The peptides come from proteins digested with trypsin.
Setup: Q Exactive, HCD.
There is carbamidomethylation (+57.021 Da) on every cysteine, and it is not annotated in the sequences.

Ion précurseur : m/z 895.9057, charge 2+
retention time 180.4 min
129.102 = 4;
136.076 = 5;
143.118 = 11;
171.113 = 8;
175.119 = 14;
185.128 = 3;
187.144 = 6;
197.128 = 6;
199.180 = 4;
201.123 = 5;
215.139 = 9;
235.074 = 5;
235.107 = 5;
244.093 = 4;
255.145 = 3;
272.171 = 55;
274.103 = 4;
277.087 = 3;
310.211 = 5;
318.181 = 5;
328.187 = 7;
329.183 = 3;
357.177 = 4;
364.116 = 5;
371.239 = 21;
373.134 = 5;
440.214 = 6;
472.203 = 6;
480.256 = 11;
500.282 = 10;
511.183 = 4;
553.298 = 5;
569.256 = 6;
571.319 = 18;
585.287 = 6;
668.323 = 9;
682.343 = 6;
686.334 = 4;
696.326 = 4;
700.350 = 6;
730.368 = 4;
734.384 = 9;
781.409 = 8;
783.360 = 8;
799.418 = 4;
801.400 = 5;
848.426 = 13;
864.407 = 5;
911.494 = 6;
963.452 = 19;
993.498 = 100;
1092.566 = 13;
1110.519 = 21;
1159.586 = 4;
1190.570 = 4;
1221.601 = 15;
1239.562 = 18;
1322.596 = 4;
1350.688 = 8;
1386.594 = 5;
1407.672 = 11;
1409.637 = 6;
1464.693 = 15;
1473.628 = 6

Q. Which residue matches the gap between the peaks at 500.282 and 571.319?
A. The step is 71.037; alanine (A) has residue mass 71.037 and matches it.

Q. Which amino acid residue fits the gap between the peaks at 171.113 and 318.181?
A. Observed 147.068, residue mass 147.068, matched to phenylalanine (F).

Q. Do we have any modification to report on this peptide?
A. Yes, it carries oxidation on M5.

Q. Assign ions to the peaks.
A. 175.119: y1 +R | 272.171: y2 +P | 371.239: y3 +V | 500.282: y4 +E | 571.319: y5 +A | 734.384: y6 +Y | 848.426: y7 +N | 963.452: y8 +D | 1110.519: y9 +F | 1239.562: y10 +E | 1386.594: y11 +M[+15.9949] | 1473.628: y12 +S | 171.113: b2 +GI | 318.181: b3 +F | 255.145: y2-NH3 | 1322.596: y11-CH4SO | 1409.637: y12-CH4SO | 143.118: a2 | 364.116: internal SM[+15.9949]E | 511.183: internal FSM[+15.9949]E | 136.076: imm Y

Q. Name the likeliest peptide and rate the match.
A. GIFSM[+15.9949]EFDNYAEVPR, very high
Likely interfering peptide: LTIGGEEVPLSTDGTFR [z=2] - 215.139: b2 | 480.256: y4 | 696.326: y6 | 700.350: b7 | 783.360: y7 | 799.418: b8 | 993.498: y9 | 1092.566: y10 | 1221.601: y11 | 1407.672: y13 | 1464.693: y14